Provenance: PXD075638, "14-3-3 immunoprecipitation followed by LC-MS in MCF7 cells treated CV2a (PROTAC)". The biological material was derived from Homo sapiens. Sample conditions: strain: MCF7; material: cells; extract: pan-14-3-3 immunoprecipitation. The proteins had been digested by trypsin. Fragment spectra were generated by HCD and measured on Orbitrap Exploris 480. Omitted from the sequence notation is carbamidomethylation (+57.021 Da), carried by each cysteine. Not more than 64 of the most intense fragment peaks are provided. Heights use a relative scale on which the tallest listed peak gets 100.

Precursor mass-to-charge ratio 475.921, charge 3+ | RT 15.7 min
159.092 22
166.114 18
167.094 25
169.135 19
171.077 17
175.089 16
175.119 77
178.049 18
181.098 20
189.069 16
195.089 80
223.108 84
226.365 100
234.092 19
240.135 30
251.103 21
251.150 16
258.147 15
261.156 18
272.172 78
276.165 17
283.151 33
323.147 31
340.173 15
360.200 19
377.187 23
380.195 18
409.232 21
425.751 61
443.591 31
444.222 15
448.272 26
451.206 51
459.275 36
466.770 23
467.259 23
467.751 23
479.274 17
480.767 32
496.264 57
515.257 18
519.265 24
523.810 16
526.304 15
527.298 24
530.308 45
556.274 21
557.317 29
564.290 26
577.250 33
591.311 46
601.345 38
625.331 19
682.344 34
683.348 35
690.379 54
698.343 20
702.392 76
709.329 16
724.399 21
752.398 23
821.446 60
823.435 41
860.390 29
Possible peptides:
1) (pyro)-QPEKPSHLHLEK: probable
Formula: C64H100N18O19
Monoisotopic mass: 1424.7412 Da
Backbone bonds with an ion: 3 of 11
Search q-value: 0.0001
Source protein: Rho guanine nucleotide exchange factor 5 (ARHGEF5, Q12774)
Organism: Homo sapiens
Order not shown by the fragments: Q1-K4, P5-L8, L10-K12
Labelled peaks:
159.092 22 none
166.114 18 none
167.094 25 none
169.135 19 none
171.077 17 none
175.089 16 none
175.119 77 none
178.049 18 none
181.098 20 a2
189.069 16 none
195.089 80 none
223.108 84 none
226.365 100 none
234.092 19 none
240.135 30 none
251.103 21 none
251.150 16 none
258.147 15 y2-H2O
261.156 18 none
272.172 78 none
276.165 17 none
283.151 33 none
323.147 31 none
340.173 15 none
360.200 19 none
377.187 23 none
380.195 18 none
409.232 21 none
425.751 61 none
443.591 31 none
444.222 15 none
448.272 26 none
451.206 51 none
459.275 36 none
466.770 23 none
467.259 23 none
467.751 23 none
479.274 17 none
480.767 32 y8++
496.264 57 none
515.257 18 none
519.265 24 b9++
523.810 16 none
526.304 15 y4
527.298 24 none
530.308 45 none
556.274 21 none
557.317 29 none
564.290 26 none
577.250 33 none
591.311 46 none
601.345 38 none
625.331 19 none
682.344 34 none
683.348 35 none
690.379 54 none
698.343 20 none
702.392 76 none
709.329 16 none
724.399 21 none
752.398 23 none
821.446 60 none
823.435 41 none
860.390 29 none